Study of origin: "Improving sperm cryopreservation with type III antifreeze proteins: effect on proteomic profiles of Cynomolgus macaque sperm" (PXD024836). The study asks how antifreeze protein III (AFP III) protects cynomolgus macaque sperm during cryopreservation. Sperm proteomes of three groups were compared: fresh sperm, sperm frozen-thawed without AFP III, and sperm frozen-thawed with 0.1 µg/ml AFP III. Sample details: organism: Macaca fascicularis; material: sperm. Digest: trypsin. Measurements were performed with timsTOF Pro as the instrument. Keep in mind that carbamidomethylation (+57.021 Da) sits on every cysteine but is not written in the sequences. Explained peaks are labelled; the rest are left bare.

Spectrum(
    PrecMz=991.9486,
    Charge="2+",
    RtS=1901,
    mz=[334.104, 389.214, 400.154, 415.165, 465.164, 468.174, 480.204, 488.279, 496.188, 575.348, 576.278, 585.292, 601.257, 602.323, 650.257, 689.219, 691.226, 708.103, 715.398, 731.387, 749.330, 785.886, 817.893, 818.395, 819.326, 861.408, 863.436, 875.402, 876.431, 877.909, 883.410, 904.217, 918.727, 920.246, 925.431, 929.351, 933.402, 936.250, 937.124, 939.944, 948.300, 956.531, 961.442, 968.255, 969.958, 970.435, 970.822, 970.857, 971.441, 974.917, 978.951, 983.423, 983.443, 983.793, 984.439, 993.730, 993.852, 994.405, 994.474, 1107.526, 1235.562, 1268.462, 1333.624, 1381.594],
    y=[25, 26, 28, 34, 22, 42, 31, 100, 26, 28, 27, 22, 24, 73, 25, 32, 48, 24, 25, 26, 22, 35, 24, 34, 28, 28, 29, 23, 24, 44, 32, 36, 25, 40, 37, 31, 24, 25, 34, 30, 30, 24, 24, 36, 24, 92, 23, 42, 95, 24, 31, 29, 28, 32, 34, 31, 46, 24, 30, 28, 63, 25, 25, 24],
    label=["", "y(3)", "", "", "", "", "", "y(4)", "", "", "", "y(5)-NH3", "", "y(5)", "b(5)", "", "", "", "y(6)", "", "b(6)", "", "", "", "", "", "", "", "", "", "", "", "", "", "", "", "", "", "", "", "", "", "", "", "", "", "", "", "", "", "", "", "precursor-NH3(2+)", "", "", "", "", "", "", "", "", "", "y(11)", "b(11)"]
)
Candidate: MSMK[Carbamyl]EVDEQM[Oxidation]LNVQNK
Estimated probability: 0.35
Not ruled out: none of these, probability 0.65
Observed mass: 1981.883 Da